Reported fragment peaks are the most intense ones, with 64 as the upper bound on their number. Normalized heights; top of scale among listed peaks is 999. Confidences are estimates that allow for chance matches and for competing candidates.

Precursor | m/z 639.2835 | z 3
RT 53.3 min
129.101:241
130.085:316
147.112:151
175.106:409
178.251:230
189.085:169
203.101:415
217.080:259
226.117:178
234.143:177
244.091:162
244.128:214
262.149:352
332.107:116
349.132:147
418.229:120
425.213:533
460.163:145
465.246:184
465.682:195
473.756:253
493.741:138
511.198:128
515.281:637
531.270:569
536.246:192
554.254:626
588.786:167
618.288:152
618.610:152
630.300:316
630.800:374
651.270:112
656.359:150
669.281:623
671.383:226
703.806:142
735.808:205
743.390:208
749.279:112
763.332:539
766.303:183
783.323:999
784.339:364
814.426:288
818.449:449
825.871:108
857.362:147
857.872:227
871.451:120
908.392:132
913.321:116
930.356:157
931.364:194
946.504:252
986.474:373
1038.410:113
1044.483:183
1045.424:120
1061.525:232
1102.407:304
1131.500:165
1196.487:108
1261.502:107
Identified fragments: y2 at 262.149 | y3 at 425.213 | y4 at 554.254 | y5 at 669.281 | y6 at 783.323 | y7 at 930.356 | y7^2 at 465.682 | y9 at 1102.407 | y13^2 at 735.808 | y15^2 at 857.362 | b2 at 203.101 | b6 at 656.359 | b7 at 743.390 | b8 at 814.426 | b9 at 871.451 | b10 at 986.474 | b10^2 at 493.741 | y4-18 at 536.246 | y5-18 at 651.270 | y6-17 at 766.303 | y9-64 at 1038.410 | y13-64^2 at 703.806 | a2 at 175.106 | int. TD-28 at 189.085 | int. TD at 217.080 | int. AGD at 244.091 | int. DK at 244.128
Likeliest peptide: TTDKPLSAGDM[Oxidation]NDEYSR
Confidence: 99%
PTMs: oxidation on M11
Theoretical neutral mass: 1914.8265 Da
Precursor mass error: +1.1 ppm
Residues the ladder does not order: D3-K4, P5-L6, S16-R17

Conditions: Experimental condition: organism: Saccharomyces cerevisiae. Peptides were generated by digestion with trypsin. Ion dissociation was performed by HCD.